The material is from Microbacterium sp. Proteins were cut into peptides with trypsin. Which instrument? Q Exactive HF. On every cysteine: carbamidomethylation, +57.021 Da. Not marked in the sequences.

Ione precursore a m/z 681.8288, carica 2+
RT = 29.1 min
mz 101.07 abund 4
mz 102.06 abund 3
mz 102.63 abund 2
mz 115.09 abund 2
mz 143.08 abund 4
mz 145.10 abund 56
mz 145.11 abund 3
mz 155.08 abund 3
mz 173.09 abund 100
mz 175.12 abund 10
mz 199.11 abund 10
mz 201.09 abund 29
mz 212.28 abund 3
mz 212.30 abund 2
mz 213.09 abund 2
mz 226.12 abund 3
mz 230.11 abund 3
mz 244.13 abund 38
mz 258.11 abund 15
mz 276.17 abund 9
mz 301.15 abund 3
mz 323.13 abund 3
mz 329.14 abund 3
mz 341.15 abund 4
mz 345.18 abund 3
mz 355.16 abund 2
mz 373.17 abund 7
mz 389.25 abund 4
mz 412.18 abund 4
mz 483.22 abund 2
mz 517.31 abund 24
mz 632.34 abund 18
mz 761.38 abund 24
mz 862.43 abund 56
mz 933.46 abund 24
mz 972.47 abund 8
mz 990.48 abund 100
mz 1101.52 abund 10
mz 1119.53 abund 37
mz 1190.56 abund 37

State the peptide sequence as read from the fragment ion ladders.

For precursor m/z 681.8288 and charge 2+: neutral mass 1361.643 Da.

Reading from the C-terminal end, the y series starts at water plus a proton (19.018):
y1 175.12: +156.10 = R
y2 276.17: +101.05 = T
y3 389.25: +113.08 = L/I
y4 517.31: +128.06 = Q
y5 632.34: +115.03 = D
y6 761.38: +129.04 = E
y7 862.43: +101.05 = T
y8 933.46: +71.03 = A
y9 990.48: +57.02 = G
y10 1119.53: +129.05 = E
y11 1190.56: +71.03 = A
Intact peptide (MH+) less the final y ion: 172.09 = a gap (could be A + T, in either order)

Reading the b ions from the N-terminus, with a proton (1.007) as the start:
b2 173.09: +172.08 = a gap (could be A + T, in either order)
b3 244.13: +71.04 = A
b4 373.17: +129.04 = E

Putting the steps together: {172.08}AEGATEDQLTR. This is not a full sequence. Leu and Ile weigh the same, so both are written L.

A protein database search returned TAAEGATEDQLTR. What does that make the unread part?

TA accounts for the 172.08 gap (calc. 172.085).
Whole peptide: calculated 1361.642 Da, measured 1361.643.

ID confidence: confident
Annotation: Q immonium at 101.07, E immonium at 102.06, int AA-CO at 115.09, int AA at 143.08, a2 at 145.10, b2-H2O at 155.08, b2 at 173.09, y1 at 175.12, int AE at 201.09, b3-H2O at 226.12, int GAT at 230.11, b3 at 244.13, int AEG at 258.11, y2 at 276.17, int AAEG at 329.14, a4 at 345.18, b4-H2O at 355.16, b4 at 373.17, y3 at 389.25, b5-H2O at 412.18, b6-H2O at 483.22, y4 at 517.31, y5 at 632.34, y6 at 761.38, y7 at 862.43, y8 at 933.46, y9-H2O at 972.47, y9 at 990.48, y10-H2O at 1101.52, y10 at 1119.53, y11 at 1190.56